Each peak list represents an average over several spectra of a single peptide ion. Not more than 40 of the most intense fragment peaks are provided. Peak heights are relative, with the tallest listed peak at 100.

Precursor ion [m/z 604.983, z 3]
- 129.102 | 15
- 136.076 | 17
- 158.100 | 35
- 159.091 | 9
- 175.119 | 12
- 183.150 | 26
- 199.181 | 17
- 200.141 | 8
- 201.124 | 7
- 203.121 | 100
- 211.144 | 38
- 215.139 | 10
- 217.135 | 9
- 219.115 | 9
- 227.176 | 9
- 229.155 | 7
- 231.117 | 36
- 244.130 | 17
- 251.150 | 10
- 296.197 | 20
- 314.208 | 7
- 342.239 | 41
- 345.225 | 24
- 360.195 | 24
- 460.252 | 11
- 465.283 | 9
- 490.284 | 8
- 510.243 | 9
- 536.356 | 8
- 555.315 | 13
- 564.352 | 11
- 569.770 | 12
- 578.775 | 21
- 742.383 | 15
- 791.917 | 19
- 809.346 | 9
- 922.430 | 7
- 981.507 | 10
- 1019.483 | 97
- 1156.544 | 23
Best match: MVVTLIHPIAM[+31.9898]DDGLR
Certainty: 99%
Matched intensity: 70%
Cleavages seen: 9 of 15
Assigned peaks:
175.119 y1
183.150 internal PI-CO
199.181 internal LI-CO
201.124 internal VT
203.121 a2
211.144 internal PI
215.139 internal TL
227.176 internal LI
231.117 b2
251.150 internal IH
296.197 internal VTL-H2O
314.208 internal VTL
345.225 y3
460.252 y4
465.283 internal TLIH
510.243 y9 2+
569.770 y10-H2O 2+
578.775 y10 2+
742.383 y13 2+
791.917 y14 2+
809.346 y7
922.430 y8
1019.483 y9
1156.544 y10

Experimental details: Species of origin: Escherichia coli. Fragmented using HCD.